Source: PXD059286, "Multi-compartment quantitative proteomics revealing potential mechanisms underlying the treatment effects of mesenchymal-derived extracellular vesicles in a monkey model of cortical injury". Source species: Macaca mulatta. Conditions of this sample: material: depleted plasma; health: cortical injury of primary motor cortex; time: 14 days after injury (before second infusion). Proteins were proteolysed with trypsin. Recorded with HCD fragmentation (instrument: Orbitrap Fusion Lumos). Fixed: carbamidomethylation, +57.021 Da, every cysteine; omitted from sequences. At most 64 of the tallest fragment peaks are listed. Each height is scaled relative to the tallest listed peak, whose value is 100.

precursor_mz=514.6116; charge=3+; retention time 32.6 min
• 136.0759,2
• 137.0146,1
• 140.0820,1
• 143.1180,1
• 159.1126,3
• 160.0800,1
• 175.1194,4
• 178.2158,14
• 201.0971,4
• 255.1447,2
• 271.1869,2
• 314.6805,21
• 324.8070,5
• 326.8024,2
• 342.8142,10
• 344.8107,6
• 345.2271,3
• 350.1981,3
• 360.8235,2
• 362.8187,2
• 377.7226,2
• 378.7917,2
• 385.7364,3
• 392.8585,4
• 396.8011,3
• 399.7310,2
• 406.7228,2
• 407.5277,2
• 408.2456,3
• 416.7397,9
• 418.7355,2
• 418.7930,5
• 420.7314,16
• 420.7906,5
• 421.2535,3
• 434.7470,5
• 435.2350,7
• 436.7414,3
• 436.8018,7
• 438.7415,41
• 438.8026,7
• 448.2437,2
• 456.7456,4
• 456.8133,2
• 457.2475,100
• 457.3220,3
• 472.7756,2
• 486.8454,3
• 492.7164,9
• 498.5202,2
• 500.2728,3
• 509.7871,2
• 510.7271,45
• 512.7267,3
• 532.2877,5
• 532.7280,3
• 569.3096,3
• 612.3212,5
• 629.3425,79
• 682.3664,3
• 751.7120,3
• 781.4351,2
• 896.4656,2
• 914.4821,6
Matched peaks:
imm Y 136.0759
y1 175.1194
y2-NH3 255.1447
b5^2 314.6805
b6^2 350.1981
b7^2 399.7310
y3 435.2350
b8-H2O^2 448.2437
b8^2 457.2475
y4 532.2877
y5-NH3 612.3212
y5 629.3425
b6-NH3 682.3664
b7-NH3 781.4351
b8-NH3 896.4656
y8 914.4821
Putative peptide: TRRVDAVDPPYPR
Reliability: confident
Also possible: -
Mods: none | Error: +1.3 ppm | Intensity explained: 48% | Cleavages seen: 7 of 12 | Precursor neutral mass: 1540.813 Da | Residues whose order the peaks leave open: T1-D5, Y11-P12